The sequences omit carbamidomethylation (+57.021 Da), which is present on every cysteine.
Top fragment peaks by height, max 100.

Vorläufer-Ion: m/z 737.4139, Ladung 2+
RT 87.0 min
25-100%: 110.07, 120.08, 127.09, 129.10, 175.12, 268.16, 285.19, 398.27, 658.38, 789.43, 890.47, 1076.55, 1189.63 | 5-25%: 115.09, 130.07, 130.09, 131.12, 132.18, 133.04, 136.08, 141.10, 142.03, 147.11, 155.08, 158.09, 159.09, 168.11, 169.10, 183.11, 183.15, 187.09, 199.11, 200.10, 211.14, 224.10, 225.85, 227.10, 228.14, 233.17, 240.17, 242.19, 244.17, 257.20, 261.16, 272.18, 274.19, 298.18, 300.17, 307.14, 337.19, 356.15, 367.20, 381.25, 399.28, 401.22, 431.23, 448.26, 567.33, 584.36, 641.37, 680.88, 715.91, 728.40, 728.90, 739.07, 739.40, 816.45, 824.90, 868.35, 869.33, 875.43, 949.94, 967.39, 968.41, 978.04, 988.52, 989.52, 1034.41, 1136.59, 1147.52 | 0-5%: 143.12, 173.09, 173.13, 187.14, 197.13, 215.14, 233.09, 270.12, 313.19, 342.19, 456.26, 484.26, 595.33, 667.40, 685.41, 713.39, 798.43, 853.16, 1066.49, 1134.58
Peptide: (carb)-IKLWTMPISSVR (prob. 60%); IK(carb)LWTMPISSVR (prob. 25%)
Protein: Protein polybromo-1 (PBRM1, Q86U86) | Location: 1073-1084 | Measured neutral mass: 1472.813 Da
Labelled peaks, taking the likeliest candidate: 129.10: a1, 158.09: y1-NH3, 159.09: Imm-W, 175.12: y1, 183.15: int PI-CO, 211.14: int PI, 233.09: int TM, 242.19: int KL, 257.20: a2, 268.16: b2-NH3, 272.18: int LW-CO, 274.19: y2, 285.19: b2, 298.18: int PIS, 300.17: int LW, 342.19: int MPI, 381.25: b3-NH3, 398.27: b3, 401.22: int LWT, 431.23: y4-NH3, 448.26: y4, 567.33: b4-NH3, 584.36: b4, 595.33: y10++, 641.37: y6-NH3, 658.38: y6, 667.40: b5-H2O, 685.41: b5, 728.40: parent-H2O++, 728.90: parent-NH3++, 789.43: y7, 798.43: b6-H2O, 816.45: b6, 890.47: y8, 1076.55: y9, 1189.63: y10

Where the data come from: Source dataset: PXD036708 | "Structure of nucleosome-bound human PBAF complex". This sample is of Homo sapiens origin. Recorded for this sample: strain: Expi293F; material: purified recombinant PBAF complex bound to acetylated nucleosome; treatment: DSS cross-linking with ADP-BeF3. Proteolysis was carried out with trypsin. The fragmentation method was HCD, and the measurements were made on Q Exactive.